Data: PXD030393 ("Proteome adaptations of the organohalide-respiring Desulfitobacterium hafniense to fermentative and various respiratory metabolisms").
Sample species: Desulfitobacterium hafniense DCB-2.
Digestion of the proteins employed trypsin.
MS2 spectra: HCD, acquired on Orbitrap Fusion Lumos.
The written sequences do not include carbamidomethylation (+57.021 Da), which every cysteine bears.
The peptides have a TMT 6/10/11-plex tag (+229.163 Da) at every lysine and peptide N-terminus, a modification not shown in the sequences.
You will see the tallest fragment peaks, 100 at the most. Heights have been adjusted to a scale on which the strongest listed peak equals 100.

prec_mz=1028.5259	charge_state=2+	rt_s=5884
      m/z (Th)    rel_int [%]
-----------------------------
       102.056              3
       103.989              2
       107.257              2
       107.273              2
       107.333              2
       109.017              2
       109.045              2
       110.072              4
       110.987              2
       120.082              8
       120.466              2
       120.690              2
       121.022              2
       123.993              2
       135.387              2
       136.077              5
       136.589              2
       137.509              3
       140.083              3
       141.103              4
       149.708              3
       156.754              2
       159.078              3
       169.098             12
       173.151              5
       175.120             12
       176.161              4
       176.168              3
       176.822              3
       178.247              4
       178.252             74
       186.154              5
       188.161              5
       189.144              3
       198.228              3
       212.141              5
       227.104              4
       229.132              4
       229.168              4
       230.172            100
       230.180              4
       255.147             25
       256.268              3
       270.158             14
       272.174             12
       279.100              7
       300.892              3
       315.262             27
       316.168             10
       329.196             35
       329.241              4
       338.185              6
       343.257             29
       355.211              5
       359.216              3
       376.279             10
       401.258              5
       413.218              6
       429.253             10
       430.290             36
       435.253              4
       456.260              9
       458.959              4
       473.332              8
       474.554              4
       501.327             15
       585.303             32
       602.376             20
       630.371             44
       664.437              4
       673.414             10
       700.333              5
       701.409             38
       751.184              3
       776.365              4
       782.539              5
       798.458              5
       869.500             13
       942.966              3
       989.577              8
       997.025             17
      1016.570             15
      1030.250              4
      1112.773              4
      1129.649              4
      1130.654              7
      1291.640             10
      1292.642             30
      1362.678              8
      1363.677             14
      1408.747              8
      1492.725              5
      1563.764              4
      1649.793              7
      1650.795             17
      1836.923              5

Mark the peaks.
175.120: y1; 272.174: y2; 343.257: b1; 430.290: b2; 501.327: b3; 630.371: b4; 701.409: b5; 798.458: b6; 869.500: b7; 1016.570: b8; 1129.649: b9; 255.147: y2-NH3; 355.211: y3-CH4SO; 456.260: y4-CH4SO; 585.303: y5-CH4SO; 700.333: y6-CH4SO; 1291.640: y11-CH4SO; 1362.678: y12-CH4SO; 1649.793: y15-CH4SO; 315.262: a1; 473.332: a3; 602.376: a4; 673.414: a5; 316.168: int(PAF); 429.253: int(PAFI); 102.056: imm E; 120.082: imm F; 136.077: imm Y; 230.172: intact tag; 1363.677: y12-CH4SO isotope

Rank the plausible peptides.
#1 ISAEAPAFIYDETM(ox)PR - almost certain

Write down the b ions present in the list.
b1, b2, b3, b4, b5, b6, b7, b8 and b9.

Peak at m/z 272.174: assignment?
m/z 272.174 is assigned as y2, that is, the last 2 residues (PR), charge 1+.